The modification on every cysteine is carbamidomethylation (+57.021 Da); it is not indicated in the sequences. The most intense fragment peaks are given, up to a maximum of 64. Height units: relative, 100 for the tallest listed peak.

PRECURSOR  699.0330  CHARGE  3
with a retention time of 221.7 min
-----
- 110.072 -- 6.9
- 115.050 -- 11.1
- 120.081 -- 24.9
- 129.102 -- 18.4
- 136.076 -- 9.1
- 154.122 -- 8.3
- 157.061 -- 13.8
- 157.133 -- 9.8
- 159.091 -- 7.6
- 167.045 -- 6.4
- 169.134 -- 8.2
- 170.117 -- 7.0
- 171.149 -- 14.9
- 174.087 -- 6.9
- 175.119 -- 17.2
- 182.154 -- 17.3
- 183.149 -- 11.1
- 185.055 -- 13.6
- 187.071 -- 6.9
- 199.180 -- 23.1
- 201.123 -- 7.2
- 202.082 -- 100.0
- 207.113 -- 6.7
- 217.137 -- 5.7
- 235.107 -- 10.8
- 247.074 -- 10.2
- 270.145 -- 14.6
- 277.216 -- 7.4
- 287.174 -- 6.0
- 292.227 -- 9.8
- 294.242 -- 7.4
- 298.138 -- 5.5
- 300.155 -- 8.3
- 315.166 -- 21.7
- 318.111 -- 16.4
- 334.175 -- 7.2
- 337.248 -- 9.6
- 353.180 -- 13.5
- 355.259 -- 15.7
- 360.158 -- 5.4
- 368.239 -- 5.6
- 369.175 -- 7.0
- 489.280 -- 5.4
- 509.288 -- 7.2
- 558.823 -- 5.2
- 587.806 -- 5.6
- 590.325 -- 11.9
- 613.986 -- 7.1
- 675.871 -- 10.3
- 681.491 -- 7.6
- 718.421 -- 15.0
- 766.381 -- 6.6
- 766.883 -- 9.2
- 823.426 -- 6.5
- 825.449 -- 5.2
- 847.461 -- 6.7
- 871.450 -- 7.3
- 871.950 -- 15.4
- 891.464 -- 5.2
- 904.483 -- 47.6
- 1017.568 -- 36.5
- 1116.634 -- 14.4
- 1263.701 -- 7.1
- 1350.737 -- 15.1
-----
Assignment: SNLMDAISFVLGEKTSNLR
Match confidence: firm, 99%
Matched intensity: 58% | Species: Homo sapiens | Precursor neutral mass: 2094.077 Da | Order not shown by the fragments: S1-N2, D5-I7, S16-L18
Annotation: F immonium 120.081, a2 174.087, y1 175.119, b2-NH3 185.055, internal-DA 187.071, internal-IS 201.123, b2 202.082, internal-SF-CO 207.113, internal-SF 235.107, internal-MD 247.074, a3 287.174, b3-NH3 298.138, internal-DAI 300.155, b3 315.166, internal-MDA 318.111, internal-SFV 334.175, internal-LMD 360.158, y4 489.280, y9 2+ 509.288, y10 2+ 558.823, y5 590.325, y12 2+ 675.871, y6 718.421, y15 2+ 825.449, y7 847.461, y8 904.483, y9 1017.568, y10 1116.634, y11 1263.701, y12 1350.737

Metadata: This one is from Homo sapiens. The study maps proteome changes in primary human peripheral blood mononuclear cells upon inflammatory stimulation and the counter-regulation by dexamethasone. This dataset holds the nuclear protein fraction of inflammation-stimulated cells from three donors, each split into four parts measured in duplicate. Experimental condition: material: peripheral blood mononuclear cells; treatment: inflammatory stimulation; extract: nuclear proteins; method: Q Exactive LC-MS/MS. The protein sample was treated with trypsin for digestion. Fragmentation by HCD.